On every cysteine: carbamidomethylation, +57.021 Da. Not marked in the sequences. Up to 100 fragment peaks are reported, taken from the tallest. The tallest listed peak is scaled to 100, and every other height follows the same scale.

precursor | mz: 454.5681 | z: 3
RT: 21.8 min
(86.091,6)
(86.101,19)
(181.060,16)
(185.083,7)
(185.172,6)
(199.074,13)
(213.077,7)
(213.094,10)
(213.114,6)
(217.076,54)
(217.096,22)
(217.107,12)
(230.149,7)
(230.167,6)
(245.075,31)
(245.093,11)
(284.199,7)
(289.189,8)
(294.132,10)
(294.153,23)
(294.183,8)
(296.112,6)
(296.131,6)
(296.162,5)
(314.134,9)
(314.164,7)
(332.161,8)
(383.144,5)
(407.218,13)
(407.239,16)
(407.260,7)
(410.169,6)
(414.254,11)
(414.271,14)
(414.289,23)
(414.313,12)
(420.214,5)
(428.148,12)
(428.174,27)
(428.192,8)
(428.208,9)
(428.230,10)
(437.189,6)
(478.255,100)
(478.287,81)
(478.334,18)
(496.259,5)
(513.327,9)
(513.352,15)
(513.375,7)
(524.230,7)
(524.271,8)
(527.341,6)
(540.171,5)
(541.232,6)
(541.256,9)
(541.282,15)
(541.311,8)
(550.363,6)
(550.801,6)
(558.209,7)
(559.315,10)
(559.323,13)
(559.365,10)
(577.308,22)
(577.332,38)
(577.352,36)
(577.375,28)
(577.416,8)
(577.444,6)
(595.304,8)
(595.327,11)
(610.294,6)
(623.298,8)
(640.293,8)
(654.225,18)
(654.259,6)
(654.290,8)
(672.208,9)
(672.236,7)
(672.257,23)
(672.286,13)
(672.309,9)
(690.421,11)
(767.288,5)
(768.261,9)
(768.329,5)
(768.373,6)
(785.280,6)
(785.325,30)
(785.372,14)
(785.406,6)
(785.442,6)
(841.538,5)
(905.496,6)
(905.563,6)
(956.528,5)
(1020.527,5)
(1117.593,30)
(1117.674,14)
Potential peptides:
#1 DEPDTNLVALM[+15.9949]K, 0.99
Chemical formula: C57H96N14O22S; Theoretical neutral mass: 1360.6544 Da; Mass error: +20.6 ppm; Backbone bonds with an ion: 9 of 11; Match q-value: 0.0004; Measured neutral mass: 1360.682 Da; Residues the ladder does not order: D1-E2, M11-K12
Interpreted peaks: y2 +M[+15.9949]K at 294.153, y3 +L at 407.239, y4 +A at 478.255, y5 +V at 577.332, y6 +L at 690.421, y8 +TN at 905.496, y9 +D at 1020.527, y10 +P at 1117.593, y10++ at 559.315, b2 +DE at 245.075, b5 +PDT at 558.209, b6 +N at 672.257, b7 +L at 785.325, y2-CH4SO at 230.149, y4-CH4SO at 414.271, y9-CH4SO at 956.528, y10-NH3++ at 550.801, b6-H2O at 654.225, b7-NH3 at 768.329, a2 at 217.076, a3 at 314.134, LVA internal at 284.199, ALM[+15.9949] internal at 332.161, PDTN internal at 428.174, PDTNL internal at 541.256

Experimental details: The proteins had been digested by trypsin. The peptides were measured on Orbitrap Fusion Lumos.